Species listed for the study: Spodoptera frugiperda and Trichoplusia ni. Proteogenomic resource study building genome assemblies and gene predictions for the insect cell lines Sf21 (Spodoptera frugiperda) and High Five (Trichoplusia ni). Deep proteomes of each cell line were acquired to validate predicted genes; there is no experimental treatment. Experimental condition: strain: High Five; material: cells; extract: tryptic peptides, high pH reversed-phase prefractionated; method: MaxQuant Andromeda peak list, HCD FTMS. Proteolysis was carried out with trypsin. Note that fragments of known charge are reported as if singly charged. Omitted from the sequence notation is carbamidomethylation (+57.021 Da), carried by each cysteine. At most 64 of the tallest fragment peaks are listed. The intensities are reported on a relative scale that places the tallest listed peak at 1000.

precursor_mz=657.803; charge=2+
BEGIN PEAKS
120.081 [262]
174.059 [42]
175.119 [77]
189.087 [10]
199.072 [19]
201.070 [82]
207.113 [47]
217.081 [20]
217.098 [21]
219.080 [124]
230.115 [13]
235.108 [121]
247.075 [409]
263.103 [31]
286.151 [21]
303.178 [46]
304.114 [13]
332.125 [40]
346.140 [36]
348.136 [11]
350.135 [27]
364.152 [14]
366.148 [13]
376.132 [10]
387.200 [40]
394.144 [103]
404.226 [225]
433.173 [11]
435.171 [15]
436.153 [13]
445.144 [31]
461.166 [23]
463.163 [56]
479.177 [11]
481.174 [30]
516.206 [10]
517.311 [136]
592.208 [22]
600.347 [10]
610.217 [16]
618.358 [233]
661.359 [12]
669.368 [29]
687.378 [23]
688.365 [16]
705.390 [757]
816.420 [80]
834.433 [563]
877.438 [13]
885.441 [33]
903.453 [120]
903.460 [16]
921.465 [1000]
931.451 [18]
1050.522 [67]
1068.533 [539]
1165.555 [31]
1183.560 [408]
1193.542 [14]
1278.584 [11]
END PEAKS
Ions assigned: 120.081: immonium F | 175.119: y1 | 189.087: int ST | 199.072: int SE-H2O | 207.113: int FS-CO | 217.081: int SE | 217.098: int FS-H2O | 219.080: a2 | 230.115: int TQ | 235.108: int FS | 247.075: b2 | 263.103: int DF | 286.151: y2-NH3 | 303.178: y2 | 304.114: int SES | 332.125: int DFS-H2O | 346.140: int FSE-H2O | 350.135: int DFS | 364.152: int FSE | 366.148: a3 | 376.132: b3-H2O | 387.200: y3-NH3 | 394.144: b3 | 404.226: y3 | 463.163: b4-H2O | 479.177: int DFSE | 481.174: b4 | 517.311: y4 | 592.208: b5-H2O | 600.347: y5-H2O | 610.217: b5 | 618.358: y5 | 687.378: y6-H2O | 688.365: y6-NH3 | 705.390: y6 | 816.420: y7-H2O | 834.433: y7 | 903.453: y8-H2O | 921.465: y8 | 1050.522: y9-H2O | 1068.533: y9 | 1165.555: y10-H2O | 1183.560: y10
Candidate sequences:
  MDFSESTITQR	0.99
Elemental formula: C54H87N15O21S | Theoretical neutral mass: 1313.5922 Da | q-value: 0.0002 | Protein's organism: Trichoplusia ni | Measured neutral mass: 1313.591 Da | Order not shown by the fragments: none